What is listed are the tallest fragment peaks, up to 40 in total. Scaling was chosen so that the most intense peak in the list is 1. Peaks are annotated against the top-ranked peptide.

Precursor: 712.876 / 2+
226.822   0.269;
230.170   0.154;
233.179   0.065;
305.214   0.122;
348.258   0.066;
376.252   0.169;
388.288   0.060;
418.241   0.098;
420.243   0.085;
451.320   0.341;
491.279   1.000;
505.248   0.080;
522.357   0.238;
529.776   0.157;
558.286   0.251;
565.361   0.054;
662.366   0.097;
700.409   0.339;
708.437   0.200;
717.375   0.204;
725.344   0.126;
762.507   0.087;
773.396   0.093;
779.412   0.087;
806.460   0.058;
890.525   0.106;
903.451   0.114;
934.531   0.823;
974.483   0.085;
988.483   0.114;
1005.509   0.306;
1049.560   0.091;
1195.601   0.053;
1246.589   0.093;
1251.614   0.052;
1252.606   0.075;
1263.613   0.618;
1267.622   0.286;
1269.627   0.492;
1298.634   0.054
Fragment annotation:
| m/z | ion |
|---|---|
| 305.214 | intact tag |
| 420.243 | b(1)+ |
| 700.409 | y(7)+ |
| 725.344 | b(3)+ |
| 988.483 | y(9)-NH3+ |
| 1005.509 | y(9)+ |
Sequences that fit:
- (tmtpro)-DW(kyn)DVNAAAVR	0.30
Neutral mass: 1423.737 Da

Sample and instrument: The proteins were cleaved with trypsin. Measured on Orbitrap Fusion Lumos.